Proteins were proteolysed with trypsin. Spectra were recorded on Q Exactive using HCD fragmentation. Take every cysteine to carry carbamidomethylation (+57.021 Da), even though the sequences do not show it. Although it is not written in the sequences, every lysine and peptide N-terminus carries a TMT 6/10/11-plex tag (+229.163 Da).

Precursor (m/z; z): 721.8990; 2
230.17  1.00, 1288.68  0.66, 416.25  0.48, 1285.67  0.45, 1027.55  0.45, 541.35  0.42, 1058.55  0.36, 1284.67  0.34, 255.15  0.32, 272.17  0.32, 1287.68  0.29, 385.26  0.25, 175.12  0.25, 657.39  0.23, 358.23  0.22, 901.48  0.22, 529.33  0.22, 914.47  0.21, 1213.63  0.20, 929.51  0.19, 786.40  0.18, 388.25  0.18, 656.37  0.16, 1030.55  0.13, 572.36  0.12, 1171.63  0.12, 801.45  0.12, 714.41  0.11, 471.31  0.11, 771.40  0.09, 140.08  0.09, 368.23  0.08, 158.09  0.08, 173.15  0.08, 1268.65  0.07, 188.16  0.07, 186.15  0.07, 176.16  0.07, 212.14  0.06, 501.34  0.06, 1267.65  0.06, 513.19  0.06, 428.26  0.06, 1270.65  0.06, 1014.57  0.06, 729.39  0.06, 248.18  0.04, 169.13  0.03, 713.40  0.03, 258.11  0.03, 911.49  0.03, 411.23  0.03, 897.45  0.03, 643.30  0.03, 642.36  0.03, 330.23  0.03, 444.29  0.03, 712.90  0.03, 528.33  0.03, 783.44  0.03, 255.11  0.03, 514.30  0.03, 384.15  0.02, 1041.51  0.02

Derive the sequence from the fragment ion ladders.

At charge 2+, a precursor m/z of 721.8990 gives a neutral mass of 1441.783 Da.

For the y series, read from the C-terminus and start from water plus a proton (19.018):
y1 175.12: +156.10 = R
y2 272.17: +97.05 = P
y3 385.26: +113.09 = L/I
y4 514.30: +129.04 = E
y5 642.36: +128.06 = Q
y6 729.39: +87.03 = S
y7 786.40: +57.01 = G
y8 914.47: +128.07 = Q
y9 1027.55: +113.08 = L/I
The gap from the last y ion to the whole peptide (MH+) is 415.24, which corresponds to W with the terminal +229.16

Stepping through the b ions from the N-terminus, beginning from a proton (1.007):
b1 416.25: +415.24 = W with the terminal +229.16
b2 529.33: +113.08 = L/I
b3 657.39: +128.06 = Q
b4 714.41: +57.02 = G
b5 801.45: +87.04 = S
b6 929.51: +128.06 = Q
b7 1058.55: +129.04 = E
b8 1171.63: +113.08 = L/I
The whole peptide (MH+ - H2O) lies 253.15 above the last b ion, matching maybe P + R; order not shown

Match: WLQGSQELPR, calculated mass 1441.788 Da. The steps do not tell L from I, so the letters chosen there are not shown by the ladders.

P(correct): 99%
Ion assignments:
mz,ion
230.17,whole tag
416.25,b1
1027.55,y9
1058.55,b7
255.15,y2-NH3
272.17,y2
385.26,y3
175.12,y1
657.39,b3
529.33,b2
914.47,y8
929.51,b6
786.40,y7
388.25,a1
1030.55,a7
1171.63,b8
801.45,b5
714.41,b4
368.23,y3-NH3
158.09,y1-NH3
501.34,a2
729.39,y6
713.40,p-H2O++ isotope
258.11,int(QE)
911.49,b6-H2O
897.45,y8-NH3
642.36,y5
712.90,p-H2O++
783.44,b5-H2O
514.30,y4
1041.51,b7-NH3